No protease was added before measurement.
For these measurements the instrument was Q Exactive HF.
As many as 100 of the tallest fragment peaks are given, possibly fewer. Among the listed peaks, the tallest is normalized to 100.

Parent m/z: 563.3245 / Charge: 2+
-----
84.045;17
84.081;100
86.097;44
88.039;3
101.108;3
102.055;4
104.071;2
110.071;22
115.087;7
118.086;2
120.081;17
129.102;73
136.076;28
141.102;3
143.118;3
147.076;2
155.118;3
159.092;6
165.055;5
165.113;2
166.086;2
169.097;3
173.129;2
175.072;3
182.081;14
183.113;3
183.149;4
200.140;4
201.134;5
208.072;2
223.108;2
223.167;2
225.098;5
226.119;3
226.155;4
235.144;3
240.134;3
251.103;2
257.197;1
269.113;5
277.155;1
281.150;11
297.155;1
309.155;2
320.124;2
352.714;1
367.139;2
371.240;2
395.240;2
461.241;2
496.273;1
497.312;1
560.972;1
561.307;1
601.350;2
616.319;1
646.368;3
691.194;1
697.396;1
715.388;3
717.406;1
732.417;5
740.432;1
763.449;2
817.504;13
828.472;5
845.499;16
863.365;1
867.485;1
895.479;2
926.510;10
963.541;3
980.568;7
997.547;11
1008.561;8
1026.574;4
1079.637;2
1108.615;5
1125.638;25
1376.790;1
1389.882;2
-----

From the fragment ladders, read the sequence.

Precursor at m/z 563.3245 and 2+, hence neutral mass 1124.634 Da.

y series, C-terminal residue first, counted from water plus a proton (19.018):
y1 118.086: +99.068 = V
y2 281.150: +163.064 = Y
y 763.449: +482.299 = unidentified residues
y 926.510: +163.061 = Y
y 997.547: +71.037 = A
Last y -> MH+ (whole peptide): 128.09 = K

Reading from the N-terminal end, the b series starts at a proton (1.007):
b2 200.140: +199.133 = a mass that would fit A + K
b 732.417: +532.277 = unidentified residues
b 845.499: +113.082 = L/I
b 1008.561: +163.062 = Y
Subtracting water and the last b ion from MH+: 99.07 = V

Across the two ladders, b 732.417 to the complement of y 763.449: 369.22 = unidentified residues

Combined: KAY[369.22]LYV. These steps give only the mass of each gap. Mass does not tell L from I, so L stands for either.

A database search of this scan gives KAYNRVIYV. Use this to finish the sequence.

The gap of 369.22 is NRV, calculated 369.212.
The peptide's calculated mass is 1124.634 Da.

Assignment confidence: confident, 99%
Peak assignments:
| m/z | ion |
|---|---|
| 84.081 | immonium K-NH3 |
| 86.097 | immonium L/I |
| 101.108 | a1 |
| 118.086 | y1 |
| 136.076 | immonium Y |
| 183.113 | b2-NH3 |
| 200.140 | b2 |
| 281.150 | y2 |
| 496.273 | b8-NH3 2+ |
| 616.319 | b5-NH3 |
| 715.388 | b6-NH3 |
| 732.417 | b6 |
| 763.449 | y6 |
| 817.504 | a7 |
| 828.472 | b7-NH3 |
| 845.499 | b7 |
| 926.510 | y7 |
| 980.568 | a8 |
| 997.547 | y8 |
| 1008.561 | b8 |
| 1125.638 | prec |